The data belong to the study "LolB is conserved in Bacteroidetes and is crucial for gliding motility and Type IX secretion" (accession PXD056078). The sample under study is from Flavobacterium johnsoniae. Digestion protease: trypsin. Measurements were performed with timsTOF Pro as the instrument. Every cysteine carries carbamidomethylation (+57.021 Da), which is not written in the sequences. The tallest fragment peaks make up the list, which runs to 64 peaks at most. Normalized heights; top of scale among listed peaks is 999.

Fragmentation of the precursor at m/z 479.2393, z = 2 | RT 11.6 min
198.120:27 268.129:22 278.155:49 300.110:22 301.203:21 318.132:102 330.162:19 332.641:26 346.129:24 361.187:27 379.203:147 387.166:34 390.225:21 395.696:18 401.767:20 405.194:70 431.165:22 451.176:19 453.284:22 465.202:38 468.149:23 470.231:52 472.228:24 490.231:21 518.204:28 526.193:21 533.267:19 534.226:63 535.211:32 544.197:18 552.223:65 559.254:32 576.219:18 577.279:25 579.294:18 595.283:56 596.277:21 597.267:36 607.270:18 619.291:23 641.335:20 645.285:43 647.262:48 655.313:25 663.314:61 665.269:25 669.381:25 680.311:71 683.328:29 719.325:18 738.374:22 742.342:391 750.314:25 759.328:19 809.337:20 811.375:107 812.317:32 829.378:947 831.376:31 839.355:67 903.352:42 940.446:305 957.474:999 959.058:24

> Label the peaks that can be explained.
198.12,b(2)-H2O+
278.16,y(2)+
318.13,int SET
361.19,y(3)-H2O+
379.20,y(3)+
465.20,int FSET
470.23,precursor-H2O++
490.23,y(4)-H2O+
577.28,y(5)-H2O+
595.28,y(5)+
663.31,b(6)-NH3+
742.34,y(6)+
811.38,b(7)+
829.38,y(7)+
957.47,precursor+

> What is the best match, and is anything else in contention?
KSFSETMK
Est. probability: 0.99

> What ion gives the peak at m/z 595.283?
The peak at m/z 595.283 is assigned to y(5)+, which represents the last 5 residues (SETMK), charge 1+.